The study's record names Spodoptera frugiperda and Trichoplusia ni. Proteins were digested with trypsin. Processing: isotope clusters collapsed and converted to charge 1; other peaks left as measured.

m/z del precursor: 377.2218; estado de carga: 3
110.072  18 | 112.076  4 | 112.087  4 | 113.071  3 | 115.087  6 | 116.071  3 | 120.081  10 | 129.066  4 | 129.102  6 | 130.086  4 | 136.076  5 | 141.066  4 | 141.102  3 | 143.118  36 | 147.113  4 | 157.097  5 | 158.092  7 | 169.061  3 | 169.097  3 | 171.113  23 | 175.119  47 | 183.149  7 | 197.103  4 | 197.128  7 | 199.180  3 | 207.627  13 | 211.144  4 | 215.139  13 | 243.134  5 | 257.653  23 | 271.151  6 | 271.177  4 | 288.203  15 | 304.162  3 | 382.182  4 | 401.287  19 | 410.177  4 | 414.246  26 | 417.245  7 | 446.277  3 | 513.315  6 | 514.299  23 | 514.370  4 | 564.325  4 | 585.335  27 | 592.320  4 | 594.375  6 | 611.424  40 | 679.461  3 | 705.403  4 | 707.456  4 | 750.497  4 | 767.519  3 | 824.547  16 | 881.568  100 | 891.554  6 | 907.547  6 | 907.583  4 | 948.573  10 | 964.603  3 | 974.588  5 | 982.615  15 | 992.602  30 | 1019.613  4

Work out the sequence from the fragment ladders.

Precursor at m/z 377.2218 and 3+, hence neutral mass 1128.644 Da.

For the y series, read from the C-terminus and start from water plus a proton (19.018):
y1 175.119: +156.101 = R
y2 288.203: +113.084 = L/I
y3 401.287: +113.084 = L/I
y4 514.370: +113.083 = L/I
y5 611.424: +97.054 = P
y6 767.519: +156.095 = R
y7 824.547: +57.028 = G
y8 881.568: +57.021 = G
y9 982.615: +101.047 = T
MH+ minus the last y ion: 147.04 = M(+15.99)

M(ox)TGGRPILIR, calculated mass 1128.644 Da, is the peptide that was matched. Caveat: nothing in these steps tells L from I.

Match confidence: almost certain, 99%
What each peak is: R-NH3 immonium = 112.087 | y1-NH3 = 158.092 | y1 = 175.119 | internal GGR = 271.151 | y2-NH3 = 271.177 | y2 = 288.203 | y3 = 401.287 | y4 = 514.370 | y5 = 611.424 | y6-NH3 = 750.497 | y6 = 767.519 | y7 = 824.547 | y8 = 881.568 | y9-H2O = 964.603 | y9 = 982.615